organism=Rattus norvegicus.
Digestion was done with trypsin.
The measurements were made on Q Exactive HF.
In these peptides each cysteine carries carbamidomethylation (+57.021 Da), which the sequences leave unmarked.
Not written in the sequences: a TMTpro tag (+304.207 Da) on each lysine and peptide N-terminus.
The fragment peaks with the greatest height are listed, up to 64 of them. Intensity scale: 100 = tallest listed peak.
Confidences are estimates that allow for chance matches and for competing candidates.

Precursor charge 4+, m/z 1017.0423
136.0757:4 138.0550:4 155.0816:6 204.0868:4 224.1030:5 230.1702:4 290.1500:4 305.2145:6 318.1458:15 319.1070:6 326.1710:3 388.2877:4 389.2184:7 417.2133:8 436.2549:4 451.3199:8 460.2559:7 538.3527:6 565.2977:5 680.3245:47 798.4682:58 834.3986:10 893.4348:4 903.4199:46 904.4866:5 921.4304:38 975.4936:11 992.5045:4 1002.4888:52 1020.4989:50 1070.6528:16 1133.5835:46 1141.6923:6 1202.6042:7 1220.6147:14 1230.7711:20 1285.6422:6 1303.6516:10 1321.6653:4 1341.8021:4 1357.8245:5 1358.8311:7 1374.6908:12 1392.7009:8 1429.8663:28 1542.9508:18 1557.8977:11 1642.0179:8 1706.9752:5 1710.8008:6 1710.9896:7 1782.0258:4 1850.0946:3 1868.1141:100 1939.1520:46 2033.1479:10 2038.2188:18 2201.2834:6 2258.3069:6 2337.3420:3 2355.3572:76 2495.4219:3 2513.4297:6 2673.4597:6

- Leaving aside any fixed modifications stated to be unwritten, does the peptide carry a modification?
  None to report.

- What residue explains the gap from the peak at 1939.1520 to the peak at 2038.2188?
  The gap is 99.0668, which matches valine (V), residue mass 99.0684.

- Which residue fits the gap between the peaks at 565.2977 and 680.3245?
  Spacing 115.0268 -> aspartate (D), residue mass 115.0269.

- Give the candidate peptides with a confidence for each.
  MEDPGSVLSTACGTPGYVAPEVLAQKPYSK
Est. probability: 99%
Also possible: none

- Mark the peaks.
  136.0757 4 Imm-Y
138.0550 4 unassigned
155.0816 6 internal PG
204.0868 4 unassigned
224.1030 5 unassigned
230.1702 4 unassigned
290.1500 4 unassigned
305.2145 6 tag ion
318.1458 15 internal PGY
319.1070 6 internal CGT
326.1710 3 internal PEV
388.2877 4 unassigned
389.2184 7 unassigned
417.2133 8 internal PGYV
436.2549 4 b1
451.3199 8 y1
460.2559 7 unassigned
538.3527 6 y2
565.2977 5 b2
680.3245 47 b3
798.4682 58 y4
834.3986 10 b5
893.4348 4 a6
903.4199 46 b6-H2O
904.4866 5 unassigned
921.4304 38 b6
975.4936 11 unassigned
992.5045 4 a7
1002.4888 52 b7-H2O
1020.4989 50 b7
1070.6528 16 unassigned
1133.5835 46 b8
1141.6923 6 unassigned
1202.6042 7 b9-H2O
1220.6147 14 b9
1230.7711 20 y5
1285.6422 6 unassigned
1303.6516 10 b10-H2O
1321.6653 4 b10
1341.8021 4 y6-NH3
1357.8245 5 unassigned
1358.8311 7 y6
1374.6908 12 b11-H2O
1392.7009 8 b11
1429.8663 28 y7
1542.9508 18 y8
1557.8977 11 unassigned
1642.0179 8 y9
1706.9752 5 unassigned
1710.8008 6 b14
1710.9896 7 unassigned
1782.0258 4 unassigned
1850.0946 3 y11-H2O
1868.1141 100 y11
1939.1520 46 y12
2033.1479 10 unassigned
2038.2188 18 y13
2201.2834 6 y14
2258.3069 6 y15
2337.3420 3 y16-H2O
2355.3572 76 y16
2495.4219 3 y18-H2O
2513.4297 6 y18
2673.4597 6 y19

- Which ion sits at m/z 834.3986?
  The peak at m/z 834.3986 belongs to b5, i.e. the first 5 residues (MEDPG), charge 1+.

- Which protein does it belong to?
  Calcium/calmodulin-dependent protein kinase type 1 (Camk1, Q63450), residues 168 to 197.

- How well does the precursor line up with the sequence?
  Theoretical m/z 1017.0428; mass error -0.5 ppm.

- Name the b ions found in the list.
  b1, b2, b3, b5, b6, b7, b8, b9, b10, b11 and b14.